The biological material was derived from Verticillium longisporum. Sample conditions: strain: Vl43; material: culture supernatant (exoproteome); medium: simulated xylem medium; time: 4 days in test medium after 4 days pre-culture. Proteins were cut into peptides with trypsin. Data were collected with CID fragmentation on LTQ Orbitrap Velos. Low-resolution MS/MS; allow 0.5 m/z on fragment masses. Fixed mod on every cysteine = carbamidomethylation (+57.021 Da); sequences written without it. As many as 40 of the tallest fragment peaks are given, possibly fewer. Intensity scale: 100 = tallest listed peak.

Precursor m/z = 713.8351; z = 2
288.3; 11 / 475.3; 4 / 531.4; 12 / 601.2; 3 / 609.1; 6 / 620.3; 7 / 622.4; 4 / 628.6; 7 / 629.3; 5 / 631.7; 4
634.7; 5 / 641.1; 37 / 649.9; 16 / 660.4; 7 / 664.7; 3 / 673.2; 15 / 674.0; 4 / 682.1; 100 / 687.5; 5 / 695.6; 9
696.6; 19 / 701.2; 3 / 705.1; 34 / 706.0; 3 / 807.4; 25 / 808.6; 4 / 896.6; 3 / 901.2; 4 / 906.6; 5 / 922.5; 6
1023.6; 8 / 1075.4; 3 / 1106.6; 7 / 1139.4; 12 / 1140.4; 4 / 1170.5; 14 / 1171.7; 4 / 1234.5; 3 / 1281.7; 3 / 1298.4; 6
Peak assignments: 288.3 -> y2, 531.4 -> y4, 660.4 -> y5, 807.4 -> y6, 922.5 -> y7, 1023.6 -> y8, 1170.5 -> y9, 1298.4 -> y10, 649.9 -> y10++, 620.3 -> b5, 896.6 -> b7, 1139.4 -> b9, 1281.7 -> y10-NH3, 641.1 -> y10-H2O++, 1234.5 -> b10-H2O, 705.1 -> precursor-H2O++, 808.6 -> y6 isotope, 1140.4 -> b9 isotope, 1171.7 -> y9 isotope
Top hit: KQM[+15.9949]TDFENELR
Confidence: 99%
Modified residues: oxidation on M3 | Chemical formula: C59H95N17O22S | Precursor error: -0.1 ppm | Intensity explained: 50% | Bonds covered: 8 of 10 | Neutral mass: 1425.656 Da | Stretches of unproven order: N8-E9, L10-R11